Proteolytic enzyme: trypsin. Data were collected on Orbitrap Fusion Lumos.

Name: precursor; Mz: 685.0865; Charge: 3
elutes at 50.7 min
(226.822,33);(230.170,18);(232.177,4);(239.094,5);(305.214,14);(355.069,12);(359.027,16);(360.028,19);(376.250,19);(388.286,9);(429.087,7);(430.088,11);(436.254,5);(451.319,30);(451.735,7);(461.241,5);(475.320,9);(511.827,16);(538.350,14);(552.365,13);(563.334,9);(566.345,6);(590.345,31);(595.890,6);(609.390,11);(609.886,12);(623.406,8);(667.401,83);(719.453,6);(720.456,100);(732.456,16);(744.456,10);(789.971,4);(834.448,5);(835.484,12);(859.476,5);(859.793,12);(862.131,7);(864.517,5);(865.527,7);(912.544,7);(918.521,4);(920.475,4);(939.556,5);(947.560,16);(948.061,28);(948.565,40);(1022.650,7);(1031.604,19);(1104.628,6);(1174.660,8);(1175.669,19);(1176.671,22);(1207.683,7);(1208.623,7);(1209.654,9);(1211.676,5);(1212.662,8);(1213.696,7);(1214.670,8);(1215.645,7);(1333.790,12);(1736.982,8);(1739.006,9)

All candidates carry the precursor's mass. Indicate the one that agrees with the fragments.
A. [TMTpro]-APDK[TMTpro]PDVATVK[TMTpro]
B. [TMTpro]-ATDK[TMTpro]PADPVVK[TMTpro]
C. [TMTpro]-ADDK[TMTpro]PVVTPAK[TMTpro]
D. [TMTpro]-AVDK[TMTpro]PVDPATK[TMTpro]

(D)
Matched b and y fragment ions: 2 for A, 2 for B, 5 for C and 16 for D.

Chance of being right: 0.99
Peaks accounted for:
- 305.214: cleaved tag
- 376.250: b1
- 451.319: y1
- 475.320: b2
- 511.827: b4^2+
- 552.365: y2
- 590.345: b3
- 609.886: b6^2+
- 623.406: y3
- 667.401: b7^2+
- 720.456: y4
- 732.456: y8^2+
- 744.456: internal VDK[TMTpro]P
- 789.971: y9^2+
- 835.484: y5
- 1022.650: b4
- 1031.604: y7
- 1333.790: b7